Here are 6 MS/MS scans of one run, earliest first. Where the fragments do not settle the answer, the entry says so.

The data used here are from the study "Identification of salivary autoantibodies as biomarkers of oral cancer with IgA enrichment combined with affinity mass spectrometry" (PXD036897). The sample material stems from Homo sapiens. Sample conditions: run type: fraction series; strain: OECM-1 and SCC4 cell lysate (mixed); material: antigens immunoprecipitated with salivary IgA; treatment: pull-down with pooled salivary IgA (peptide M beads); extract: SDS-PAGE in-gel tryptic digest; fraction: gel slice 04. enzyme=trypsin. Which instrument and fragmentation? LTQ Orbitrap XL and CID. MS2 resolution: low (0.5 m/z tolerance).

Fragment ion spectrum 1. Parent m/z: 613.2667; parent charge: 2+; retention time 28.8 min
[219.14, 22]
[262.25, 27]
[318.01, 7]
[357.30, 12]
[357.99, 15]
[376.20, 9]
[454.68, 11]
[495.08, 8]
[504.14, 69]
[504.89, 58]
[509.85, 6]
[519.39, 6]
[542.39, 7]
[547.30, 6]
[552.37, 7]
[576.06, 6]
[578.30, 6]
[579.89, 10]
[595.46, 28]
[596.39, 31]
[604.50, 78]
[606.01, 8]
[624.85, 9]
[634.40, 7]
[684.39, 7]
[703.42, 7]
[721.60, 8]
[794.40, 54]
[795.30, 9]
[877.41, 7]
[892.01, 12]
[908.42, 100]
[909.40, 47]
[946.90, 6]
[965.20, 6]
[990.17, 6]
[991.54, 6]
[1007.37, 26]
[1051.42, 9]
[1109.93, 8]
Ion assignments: -
Possible peptides: unidentified
Observed mass: 1224.519 Da

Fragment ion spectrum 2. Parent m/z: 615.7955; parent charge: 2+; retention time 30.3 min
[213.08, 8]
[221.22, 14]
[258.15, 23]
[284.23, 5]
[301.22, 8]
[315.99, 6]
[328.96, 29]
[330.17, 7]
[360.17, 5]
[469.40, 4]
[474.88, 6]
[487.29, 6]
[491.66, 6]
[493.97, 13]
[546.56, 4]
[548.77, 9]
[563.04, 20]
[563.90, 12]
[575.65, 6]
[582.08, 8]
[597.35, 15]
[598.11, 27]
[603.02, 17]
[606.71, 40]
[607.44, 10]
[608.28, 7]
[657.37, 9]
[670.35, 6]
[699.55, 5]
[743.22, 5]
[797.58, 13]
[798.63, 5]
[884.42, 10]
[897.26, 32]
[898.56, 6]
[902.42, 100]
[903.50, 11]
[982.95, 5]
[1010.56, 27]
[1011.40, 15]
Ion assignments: 902.42 -> y8; 606.71 -> p-H2O²⁺; 897.26 -> b9; 328.96 -> b4; 1010.56 -> b10; 258.15 -> b3; 1011.40 -> b10 isotope; 221.22 -> y2; 903.50 -> y8 isotope; 884.42 -> y8-H2O; 301.22 -> a4; 670.35 -> b7; 487.29 -> y9²⁺
Possible peptides:
- ADAAPDEKVLDS (confidence 99%)
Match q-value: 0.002
Protein: Polymeric immunoglobulin receptor (PIGR, P01833)
Observed mass: 1229.576 Da

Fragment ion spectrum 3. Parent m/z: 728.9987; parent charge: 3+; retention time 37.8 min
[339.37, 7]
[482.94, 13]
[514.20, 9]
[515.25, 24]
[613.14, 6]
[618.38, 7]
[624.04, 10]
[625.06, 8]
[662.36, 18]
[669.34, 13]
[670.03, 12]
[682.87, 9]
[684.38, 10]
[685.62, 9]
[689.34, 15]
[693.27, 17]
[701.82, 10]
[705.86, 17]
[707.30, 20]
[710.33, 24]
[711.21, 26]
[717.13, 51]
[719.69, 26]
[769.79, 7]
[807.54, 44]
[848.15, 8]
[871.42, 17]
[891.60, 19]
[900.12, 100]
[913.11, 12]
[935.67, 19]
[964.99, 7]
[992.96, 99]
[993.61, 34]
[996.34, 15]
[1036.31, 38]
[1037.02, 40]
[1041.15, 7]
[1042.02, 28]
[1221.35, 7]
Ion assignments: -
Possible peptides: not identified
Observed mass: 2183.974 Da

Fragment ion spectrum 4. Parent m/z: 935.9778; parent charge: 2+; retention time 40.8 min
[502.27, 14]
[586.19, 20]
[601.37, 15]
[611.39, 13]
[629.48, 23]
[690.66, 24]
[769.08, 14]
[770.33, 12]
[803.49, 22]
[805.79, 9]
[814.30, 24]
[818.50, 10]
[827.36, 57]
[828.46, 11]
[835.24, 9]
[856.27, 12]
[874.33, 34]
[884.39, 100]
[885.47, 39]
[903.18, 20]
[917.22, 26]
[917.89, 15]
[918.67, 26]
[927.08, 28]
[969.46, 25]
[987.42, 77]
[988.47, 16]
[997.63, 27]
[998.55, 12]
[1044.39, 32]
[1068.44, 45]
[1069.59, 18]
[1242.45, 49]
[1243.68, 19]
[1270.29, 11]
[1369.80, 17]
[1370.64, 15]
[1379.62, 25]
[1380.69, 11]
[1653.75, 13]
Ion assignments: 884.39 -> y9; 987.42 -> b9; 827.36 -> y8; 1242.45 -> y12; 1068.44 -> y11; 885.47 -> y9 isotope; 874.33 -> b8; 1044.39 -> b10; 927.08 -> p-H2O²⁺; 997.63 -> y10; 1379.62 -> y13; 969.46 -> b9-H2O; 814.30 -> y15²⁺; 690.66 -> y13²⁺; 629.48 -> b6; 803.49 -> b7; 1069.59 -> y11 isotope; 1369.80 -> b13; 988.47 -> b9 isotope; 1370.64 -> b13 isotope; 601.37 -> y6; 502.27 -> y5; 1653.75 -> b16; 611.39 -> b6-H2O; 856.27 -> b8-H2O; 998.55 -> y10 isotope; 828.46 -> y8 isotope; 1380.69 -> y13 isotope; 1270.29 -> b12
Possible peptides:
- GSVTFHC[+71.0371]ALGPEVANVAK (confidence 90%)
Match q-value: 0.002
Protein: Polymeric immunoglobulin receptor (PIGR, P01833)
Observed mass: 1869.941 Da

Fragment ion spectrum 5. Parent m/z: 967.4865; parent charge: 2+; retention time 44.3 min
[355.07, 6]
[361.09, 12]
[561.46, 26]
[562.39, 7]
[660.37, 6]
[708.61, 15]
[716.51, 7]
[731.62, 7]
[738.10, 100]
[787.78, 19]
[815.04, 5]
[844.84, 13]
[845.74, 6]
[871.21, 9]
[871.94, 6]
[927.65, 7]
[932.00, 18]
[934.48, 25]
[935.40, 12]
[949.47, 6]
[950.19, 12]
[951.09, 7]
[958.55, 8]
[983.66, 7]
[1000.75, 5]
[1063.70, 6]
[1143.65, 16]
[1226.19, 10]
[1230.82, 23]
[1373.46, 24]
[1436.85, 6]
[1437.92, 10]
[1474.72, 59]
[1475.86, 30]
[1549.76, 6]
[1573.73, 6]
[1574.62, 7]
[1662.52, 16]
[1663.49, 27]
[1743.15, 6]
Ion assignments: 738.10 -> y13²⁺; 1474.72 -> y13; 1475.86 -> y13 isotope; 934.48 -> y8; 787.78 -> y14²⁺; 1662.52 -> b15; 708.61 -> y6; 361.09 -> b3; 935.40 -> y8 isotope; 1226.19 -> b11; 871.21 -> b8; 958.55 -> p-H2O²⁺; 1574.62 -> y14 isotope; 1549.76 -> b14; 1573.73 -> y14; 1063.70 -> y9
Possible peptides:
- GE[+14.0157]C[+57.0215]VPGEQEPEPILIPR (confidence 85%)
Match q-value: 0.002
Protein: Protein AMBP (AMBP, P02760)
Observed mass: 1932.958 Da

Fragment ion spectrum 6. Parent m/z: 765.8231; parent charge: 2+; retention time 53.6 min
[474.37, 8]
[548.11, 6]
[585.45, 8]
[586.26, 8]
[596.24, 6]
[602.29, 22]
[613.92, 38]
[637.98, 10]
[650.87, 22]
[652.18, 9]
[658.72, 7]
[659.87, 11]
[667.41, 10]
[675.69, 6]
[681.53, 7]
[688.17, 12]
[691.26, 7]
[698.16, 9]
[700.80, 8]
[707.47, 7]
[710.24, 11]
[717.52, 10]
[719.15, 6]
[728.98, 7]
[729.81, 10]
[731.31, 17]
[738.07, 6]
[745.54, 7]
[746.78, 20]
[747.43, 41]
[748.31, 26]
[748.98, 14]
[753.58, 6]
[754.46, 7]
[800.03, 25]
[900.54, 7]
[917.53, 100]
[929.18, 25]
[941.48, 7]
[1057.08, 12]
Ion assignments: 917.53 -> y8; 613.92 -> b4; 929.18 -> b6; 800.03 -> b5; 602.29 -> y6; 731.31 -> y7; 586.26 -> a4; 474.37 -> y4; 596.24 -> b4-H2O
Possible peptides:
- YWC[+47.9847]LWEGAQNGR (confidence 30%)
Observed mass: 1529.632 Da